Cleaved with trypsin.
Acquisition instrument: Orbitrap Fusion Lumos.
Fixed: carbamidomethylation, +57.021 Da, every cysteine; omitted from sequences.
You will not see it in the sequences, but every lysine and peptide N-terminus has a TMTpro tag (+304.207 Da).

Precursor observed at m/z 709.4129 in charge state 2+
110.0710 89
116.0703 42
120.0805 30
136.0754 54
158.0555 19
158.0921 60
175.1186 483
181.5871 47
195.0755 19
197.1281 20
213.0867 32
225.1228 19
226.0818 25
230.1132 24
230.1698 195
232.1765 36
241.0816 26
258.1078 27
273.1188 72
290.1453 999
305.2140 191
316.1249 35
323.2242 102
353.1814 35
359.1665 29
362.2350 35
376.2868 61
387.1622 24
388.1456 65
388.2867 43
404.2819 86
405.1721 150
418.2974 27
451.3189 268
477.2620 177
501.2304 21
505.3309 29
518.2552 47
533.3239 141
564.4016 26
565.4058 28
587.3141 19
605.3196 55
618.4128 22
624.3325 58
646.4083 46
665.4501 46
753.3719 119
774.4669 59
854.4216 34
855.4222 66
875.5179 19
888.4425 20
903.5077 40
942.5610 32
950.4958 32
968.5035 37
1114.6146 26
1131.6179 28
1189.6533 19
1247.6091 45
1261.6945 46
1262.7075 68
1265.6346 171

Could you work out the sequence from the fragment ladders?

Precursor m/z 709.4129 at 2+ works out to 1416.811 Da neutral mass.

y ladder, read from the C-terminal end, beginning with water plus a proton (19.018):
y1 451.3189: +432.3011 = K(+304.21)
y2 564.4016: +113.0827 = L/I
y3 665.4501: +101.0485 = T
The whole peptide (MH+) lies 752.37 above the last y ion, matching a gap (residues unknown)

The b ladder begins at 1.007 (a proton) and is read from the N-terminus:
b1 362.2350: +361.2277 = G with the terminal +304.21
b2 477.2620: +115.0270 = D
b3 624.3325: +147.0705 = F
b4 753.3719: +129.0394 = E
b5 854.4216: +101.0497 = T
What is left from the last b ion to MH+ less water: 545.39 = a gap consistent with K(+304.21) + L/I

The matched peptide is GDFETIK, calculated mass 1416.811 Da. Telling L from I takes more than these masses.

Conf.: very strong
Peak labels: 120.0805: imm(F) | 305.2140: tag ion | 362.2350: b1 | 451.3189: y1 | 477.2620: b2 | 564.4016: y2 | 624.3325: b3 | 665.4501: y3 | 753.3719: b4 | 854.4216: b5